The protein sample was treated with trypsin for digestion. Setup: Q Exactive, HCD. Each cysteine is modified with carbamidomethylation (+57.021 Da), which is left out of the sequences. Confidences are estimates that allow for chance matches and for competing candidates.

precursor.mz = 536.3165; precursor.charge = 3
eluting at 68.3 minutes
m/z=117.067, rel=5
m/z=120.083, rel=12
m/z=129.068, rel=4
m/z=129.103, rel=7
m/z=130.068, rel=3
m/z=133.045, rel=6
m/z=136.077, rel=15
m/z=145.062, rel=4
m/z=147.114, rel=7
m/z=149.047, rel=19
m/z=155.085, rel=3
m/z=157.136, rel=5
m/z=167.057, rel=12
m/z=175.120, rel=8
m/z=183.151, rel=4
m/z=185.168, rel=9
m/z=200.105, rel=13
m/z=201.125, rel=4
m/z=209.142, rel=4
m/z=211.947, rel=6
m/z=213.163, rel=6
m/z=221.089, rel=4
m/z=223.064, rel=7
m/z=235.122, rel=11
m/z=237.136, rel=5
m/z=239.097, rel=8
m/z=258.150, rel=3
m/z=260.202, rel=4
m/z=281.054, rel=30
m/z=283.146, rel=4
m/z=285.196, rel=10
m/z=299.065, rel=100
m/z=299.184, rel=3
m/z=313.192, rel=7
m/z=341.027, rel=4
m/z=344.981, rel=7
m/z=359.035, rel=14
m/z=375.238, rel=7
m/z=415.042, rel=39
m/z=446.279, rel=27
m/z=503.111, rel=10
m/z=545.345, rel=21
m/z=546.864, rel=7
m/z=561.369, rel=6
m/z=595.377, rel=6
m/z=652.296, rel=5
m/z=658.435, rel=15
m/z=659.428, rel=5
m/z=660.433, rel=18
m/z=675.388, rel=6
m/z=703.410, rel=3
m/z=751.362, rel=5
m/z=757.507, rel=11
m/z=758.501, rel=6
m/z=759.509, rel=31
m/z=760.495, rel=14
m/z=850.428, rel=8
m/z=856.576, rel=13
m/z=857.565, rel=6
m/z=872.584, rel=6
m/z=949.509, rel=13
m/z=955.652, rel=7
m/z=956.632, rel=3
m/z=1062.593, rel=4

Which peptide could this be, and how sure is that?
SGLCPHVVVLVATVR
Confidence in the match: 0.99
Runners-up: none close

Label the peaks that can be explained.
mz,ion
446.28,y4+
545.35,y5+
658.44,y6+
949.51,b9+
856.58,y8+
757.51,y7+
850.43,b8+
175.12,y1+
375.24,y3+
955.65,y9+
546.86,y10++
675.39,y12++
133.05,immonium C(cam)
595.38,y11++
652.30,b6+
751.36,b7+
117.07,a2+
1062.59,b10+
145.06,b2+
258.15,b3+

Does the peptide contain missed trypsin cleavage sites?
No site was missed.

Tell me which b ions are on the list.
b2, b3, b6, b7, b8, b9 and b10.

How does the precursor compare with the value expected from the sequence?
Referenced to the computed m/z of 536.3081, the error is +15.7 ppm.